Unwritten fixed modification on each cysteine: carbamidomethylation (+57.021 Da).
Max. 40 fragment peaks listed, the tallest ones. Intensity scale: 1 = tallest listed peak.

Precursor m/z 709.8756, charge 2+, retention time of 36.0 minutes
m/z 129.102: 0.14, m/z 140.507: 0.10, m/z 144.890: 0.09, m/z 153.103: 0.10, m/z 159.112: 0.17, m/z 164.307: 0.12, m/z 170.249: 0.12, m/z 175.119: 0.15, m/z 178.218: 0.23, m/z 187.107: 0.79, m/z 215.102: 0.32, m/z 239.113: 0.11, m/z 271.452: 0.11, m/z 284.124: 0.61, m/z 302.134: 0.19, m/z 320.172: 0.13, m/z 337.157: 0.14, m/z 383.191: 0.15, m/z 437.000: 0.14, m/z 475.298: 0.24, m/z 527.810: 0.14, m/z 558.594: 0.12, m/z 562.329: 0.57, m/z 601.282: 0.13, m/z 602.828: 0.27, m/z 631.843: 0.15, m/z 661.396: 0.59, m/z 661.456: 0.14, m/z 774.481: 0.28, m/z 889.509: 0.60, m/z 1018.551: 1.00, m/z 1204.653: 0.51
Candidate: DVSVEDIVSTAKR
Confidence in the match: very strong
Matched intensity: 73%
Bonds covered: 9 of 12
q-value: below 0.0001
Measured neutral mass: 1417.737 Da
Stretches of unproven order: D1-V2, T10-K12
Peak annotations:
m/z 129.102: 0.14 = unknown, m/z 140.507: 0.10 = unknown, m/z 144.890: 0.09 = unknown, m/z 153.103: 0.10 = unknown, m/z 159.112: 0.17 = unknown, m/z 164.307: 0.12 = unknown, m/z 170.249: 0.12 = unknown, m/z 175.119: 0.15 = y1, m/z 178.218: 0.23 = unknown, m/z 187.107: 0.79 = a2, m/z 215.102: 0.32 = b2, m/z 239.113: 0.11 = unknown, m/z 271.452: 0.11 = unknown, m/z 284.124: 0.61 = b3-H2O, m/z 302.134: 0.19 = b3, m/z 320.172: 0.13 = unknown, m/z 337.157: 0.14 = unknown, m/z 383.191: 0.15 = b4-H2O, m/z 437.000: 0.14 = unknown, m/z 475.298: 0.24 = y4, m/z 527.810: 0.14 = unknown, m/z 558.594: 0.12 = unknown, m/z 562.329: 0.57 = y5, m/z 601.282: 0.13 = unknown, m/z 602.828: 0.27 = y11 2+, m/z 631.843: 0.15 = unknown, m/z 661.396: 0.59 = y6, m/z 661.456: 0.14 = unknown, m/z 774.481: 0.28 = y7, m/z 889.509: 0.60 = y8, m/z 1018.551: 1.00 = y9, m/z 1204.653: 0.51 = y11

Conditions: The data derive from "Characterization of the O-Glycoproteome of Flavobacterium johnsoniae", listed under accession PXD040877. The sample was taken from Flavobacterium johnsoniae UW101. Conditions of this sample: strain: UW101; extract: SDS-PAGE gel bands, trypsin digest. Proteolysis was carried out with trypsin. MS instrument: Orbitrap Fusion Lumos.